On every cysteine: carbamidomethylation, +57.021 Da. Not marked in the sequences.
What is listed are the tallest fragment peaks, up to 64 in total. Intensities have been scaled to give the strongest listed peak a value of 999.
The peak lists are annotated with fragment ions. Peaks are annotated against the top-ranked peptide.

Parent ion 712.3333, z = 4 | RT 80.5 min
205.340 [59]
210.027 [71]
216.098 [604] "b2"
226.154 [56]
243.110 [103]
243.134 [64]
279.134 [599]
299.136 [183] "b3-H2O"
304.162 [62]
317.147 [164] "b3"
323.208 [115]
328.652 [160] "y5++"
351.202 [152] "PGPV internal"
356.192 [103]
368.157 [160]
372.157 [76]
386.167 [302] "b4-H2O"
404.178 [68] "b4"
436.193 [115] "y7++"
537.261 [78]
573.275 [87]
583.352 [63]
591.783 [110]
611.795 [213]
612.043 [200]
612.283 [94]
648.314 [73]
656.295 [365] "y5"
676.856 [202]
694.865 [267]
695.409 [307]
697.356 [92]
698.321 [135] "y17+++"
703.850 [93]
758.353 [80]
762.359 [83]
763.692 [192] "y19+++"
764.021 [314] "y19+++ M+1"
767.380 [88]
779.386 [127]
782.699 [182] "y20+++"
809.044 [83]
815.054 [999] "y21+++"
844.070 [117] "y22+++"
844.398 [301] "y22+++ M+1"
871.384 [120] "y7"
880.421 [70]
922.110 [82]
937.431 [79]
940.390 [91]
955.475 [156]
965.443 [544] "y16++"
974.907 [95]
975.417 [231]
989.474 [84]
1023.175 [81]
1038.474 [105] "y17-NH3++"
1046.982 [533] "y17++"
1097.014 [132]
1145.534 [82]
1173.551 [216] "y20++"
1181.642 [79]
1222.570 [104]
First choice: TNTSPGPVYGNVCRPFLDNTPSHCR, probability 90%
Chemical formula: C120H184N38O39S2
Calculated monoisotopic mass: 2845.3024 Da
Bonds covered: 9 of 24
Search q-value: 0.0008
Source protein: D-arabinono-1,4-lactone oxidase (ALO1, P54783)
Precursor neutral mass: 2845.304 Da

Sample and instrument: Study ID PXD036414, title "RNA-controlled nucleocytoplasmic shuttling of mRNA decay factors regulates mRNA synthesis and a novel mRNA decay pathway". This one is from Saccharomyces cerevisiae. Experimental condition: treatment: anti-FLAG pull-down (bait Xrn1-FLAG); extract: SDS-PAGE in-gel tryptic digest. Digested with trypsin. Which instrument and fragmentation? Q Exactive and HCD.